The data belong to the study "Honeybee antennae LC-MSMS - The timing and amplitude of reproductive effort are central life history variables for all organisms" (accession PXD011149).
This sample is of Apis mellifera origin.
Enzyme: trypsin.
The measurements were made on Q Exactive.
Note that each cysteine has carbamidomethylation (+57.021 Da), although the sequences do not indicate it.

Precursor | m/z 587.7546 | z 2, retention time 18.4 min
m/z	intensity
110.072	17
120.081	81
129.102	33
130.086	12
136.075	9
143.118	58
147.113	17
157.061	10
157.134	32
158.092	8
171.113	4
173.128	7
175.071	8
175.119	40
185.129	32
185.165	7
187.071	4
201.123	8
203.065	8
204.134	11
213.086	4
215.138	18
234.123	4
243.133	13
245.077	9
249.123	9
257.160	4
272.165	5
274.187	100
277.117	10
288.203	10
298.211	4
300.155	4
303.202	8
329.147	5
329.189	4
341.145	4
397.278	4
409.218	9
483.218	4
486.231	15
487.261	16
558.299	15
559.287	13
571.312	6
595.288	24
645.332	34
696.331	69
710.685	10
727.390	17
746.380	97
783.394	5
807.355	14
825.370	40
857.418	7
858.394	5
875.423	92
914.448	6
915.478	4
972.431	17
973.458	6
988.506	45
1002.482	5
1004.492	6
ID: SDFETGEAYR, probability 99%
Chemical formula: C50H71N13O20
Theoretical neutral mass: 1173.4938 Da
Intensity explained: 27%
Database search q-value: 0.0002
Protein match: Uncharacterized protein LOC412774 isoform X1 (LOC412774, A0A7M7R5Z4)
Location: 881-890
Species: Apis mellifera
Fragment ions: 120.081 -> imm F | 696.331 -> y6 | 175.119 -> y1 | 825.370 -> y7 | 595.288 -> y5 | 972.431 -> y8 | 807.355 -> y7-H2O | 136.075 -> imm Y | 409.218 -> y3 | 175.071 -> a2 | 203.065 -> b2 | 158.092 -> y1-NH3